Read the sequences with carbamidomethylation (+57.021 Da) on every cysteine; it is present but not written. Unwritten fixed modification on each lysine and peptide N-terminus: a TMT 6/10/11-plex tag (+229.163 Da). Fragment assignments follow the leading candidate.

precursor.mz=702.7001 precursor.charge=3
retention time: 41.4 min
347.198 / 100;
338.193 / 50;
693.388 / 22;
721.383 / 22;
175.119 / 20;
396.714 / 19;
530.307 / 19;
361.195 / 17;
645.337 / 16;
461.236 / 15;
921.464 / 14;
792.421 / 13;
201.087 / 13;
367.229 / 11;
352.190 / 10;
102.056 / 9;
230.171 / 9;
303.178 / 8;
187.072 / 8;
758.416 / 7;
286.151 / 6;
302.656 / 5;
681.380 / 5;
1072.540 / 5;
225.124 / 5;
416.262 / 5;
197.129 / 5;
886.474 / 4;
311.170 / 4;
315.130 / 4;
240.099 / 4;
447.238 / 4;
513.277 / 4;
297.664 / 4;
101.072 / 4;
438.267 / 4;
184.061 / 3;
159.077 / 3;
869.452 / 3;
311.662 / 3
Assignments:
| m/z | ion |
|---|---|
| 101.072 | Q immonium |
| 102.056 | E immonium |
| 159.077 | int. GE-CO |
| 175.119 | y1 |
| 187.072 | int. GE |
| 201.087 | int. AE |
| 230.171 | intact tag |
| 286.151 | y2-NH3 |
| 302.656 | b4-H2O 2+ |
| 303.178 | y2 |
| 311.662 | b4 2+ |
| 315.130 | int. GEQ |
| 352.190 | b5-H2O 2+ |
| 361.195 | b5 2+ |
| 367.229 | b1 |
| 396.714 | b6 2+ |
| 416.262 | y3 |
| 438.267 | b2 |
| 461.236 | b7 2+ |
| 513.277 | y4-NH3 |
| 530.307 | y4 |
| 645.337 | y5 |
| 693.388 | a5 |
| 721.383 | b5 |
| 758.416 | y6 |
| 792.421 | b6 |
| 869.452 | y7-NH3 |
| 886.474 | y7 |
| 921.464 | b7 |
| 1072.540 | y9 |
Candidate: HAD[Dehydrated]SVAELGEQIDNLQR
Confidence in the match: moderate, 75%
Could also be: HADS[Dehydrated]VAELGEQIDNLQR (very low, 15%)
Precursor neutral mass: 2105.078 Da

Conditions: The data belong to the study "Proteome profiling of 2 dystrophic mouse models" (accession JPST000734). The analysed material came from Mus musculus. Conditions of this sample: strain: C57BL/6 background; material: tibialis anterior muscle; health: mixed: healthy and Duchenne muscular dystrophy models; multiplexed genotypes: wild type, mdx, mdx52 (3 mice each); fraction: IEF fraction 33. The peptides come from proteins digested with trypsin. Which instrument and fragmentation? Q Exactive and HCD.